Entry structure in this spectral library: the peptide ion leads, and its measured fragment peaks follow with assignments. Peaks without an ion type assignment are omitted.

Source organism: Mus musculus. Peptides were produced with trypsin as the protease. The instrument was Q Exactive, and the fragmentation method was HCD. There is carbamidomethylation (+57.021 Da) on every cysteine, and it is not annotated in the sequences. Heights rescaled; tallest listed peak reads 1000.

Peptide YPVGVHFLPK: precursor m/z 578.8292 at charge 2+
{896.532, 220} y8
{797.463, 365} y7
{641.370, 182} y5
{497.297, 678} y9^2
{261.124, 323} b2
{244.165, 816} y2
{233.129, 490} a2
{226.156, 256} y2-H2O
{197.128, 215} internal PV
{169.133, 392} internal PV-CO
{147.113, 243} y1
{136.076, 954} imm. Y
{130.086, 151} y1-NH3
{129.102, 464} y1-H2O
{120.081, 531} imm. F
{110.072, 285} imm. H
{86.097, 1000} imm. L/I
{84.081, 290} imm. K-NH3
Posterior probability: 99%

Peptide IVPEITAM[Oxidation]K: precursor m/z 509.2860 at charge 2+
{805.412, 90} y7
{741.409, 62} y7-CH4SO
{708.360, 49} y6
{579.318, 60} y5
{466.233, 49} y4
{403.209, 432} y7^2
{371.209, 101} y7-CH4SO^2
{227.102, 163} internal PE
{215.138, 77} internal IT
{213.160, 112} b2
{199.108, 81} internal PE-CO
{187.144, 56} internal IT-CO
{185.165, 431} a2
{173.092, 41} internal TA
{147.113, 270} y1
{130.086, 146} y1-NH3
{129.102, 370} y1-H2O
{102.055, 75} imm. E
{86.097, 1000} imm. L/I
{84.081, 291} imm. K-NH3
{84.045, 127} imm. E-H2O
{74.061, 48} imm. T
{72.081, 339} imm. V
Posterior probability: 99%

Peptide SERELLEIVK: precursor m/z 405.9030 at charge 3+
{615.310, 163} b5
{587.316, 64} a5
{502.224, 74} b4
{488.311, 74} y4
{359.262, 57} y3
{246.181, 129} y2
{189.090, 42} a2
{187.096, 67} b3^2
{147.112, 264} y1
{130.086, 131} y1-NH3
{129.102, 197} y1-H2O
{102.055, 52} imm. E
{86.097, 1000} imm. L/I
Posterior probability: 99%